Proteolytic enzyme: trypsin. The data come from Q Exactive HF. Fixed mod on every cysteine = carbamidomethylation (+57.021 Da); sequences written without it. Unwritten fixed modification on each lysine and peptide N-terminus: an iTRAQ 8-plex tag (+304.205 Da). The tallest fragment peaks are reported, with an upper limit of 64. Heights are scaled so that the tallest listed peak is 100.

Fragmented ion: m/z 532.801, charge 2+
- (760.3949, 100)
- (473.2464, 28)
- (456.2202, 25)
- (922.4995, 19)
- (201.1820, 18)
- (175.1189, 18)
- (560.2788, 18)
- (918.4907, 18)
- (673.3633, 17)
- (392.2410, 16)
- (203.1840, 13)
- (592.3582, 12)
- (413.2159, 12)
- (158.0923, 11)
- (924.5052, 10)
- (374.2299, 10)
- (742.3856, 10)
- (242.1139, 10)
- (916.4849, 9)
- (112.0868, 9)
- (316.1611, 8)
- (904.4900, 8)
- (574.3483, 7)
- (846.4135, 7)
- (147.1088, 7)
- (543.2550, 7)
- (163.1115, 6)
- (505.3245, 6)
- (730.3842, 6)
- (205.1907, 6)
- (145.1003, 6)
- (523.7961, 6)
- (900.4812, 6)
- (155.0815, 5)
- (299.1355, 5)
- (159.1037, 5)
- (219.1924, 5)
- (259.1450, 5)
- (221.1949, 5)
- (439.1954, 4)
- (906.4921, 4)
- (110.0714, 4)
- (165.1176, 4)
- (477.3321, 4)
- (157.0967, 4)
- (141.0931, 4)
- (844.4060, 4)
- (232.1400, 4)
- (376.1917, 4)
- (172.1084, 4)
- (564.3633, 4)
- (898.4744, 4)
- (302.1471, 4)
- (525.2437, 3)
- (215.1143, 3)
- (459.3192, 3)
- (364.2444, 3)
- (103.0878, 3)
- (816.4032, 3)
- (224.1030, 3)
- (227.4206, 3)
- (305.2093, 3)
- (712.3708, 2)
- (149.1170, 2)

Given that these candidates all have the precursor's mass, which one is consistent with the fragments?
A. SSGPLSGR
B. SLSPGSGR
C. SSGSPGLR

B, that is, SLSPGSGR.

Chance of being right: 99%
Fragment assignments: y1 = 175.1189, y2 = 232.1400, y4 = 376.1917, y5 = 473.2464, y6 = 560.2788, y7 = 673.3633, b1 = 392.2410, b2 = 505.3245, b3 = 592.3582, y1-NH3 = 158.0923, y2-NH3 = 215.1143, y3-NH3 = 302.1471, y5-NH3 = 456.2202, y6-NH3 = 543.2550, b3-H2O = 574.3483, a1 = 364.2444, a2 = 477.3321, a3 = 564.3633, p-H2O 2+ = 523.7961, int SPG-H2O = 224.1030, int SPG = 242.1139, int PGSG = 299.1355, Imm-R-NH3 = 112.0868, intact tag = 305.2093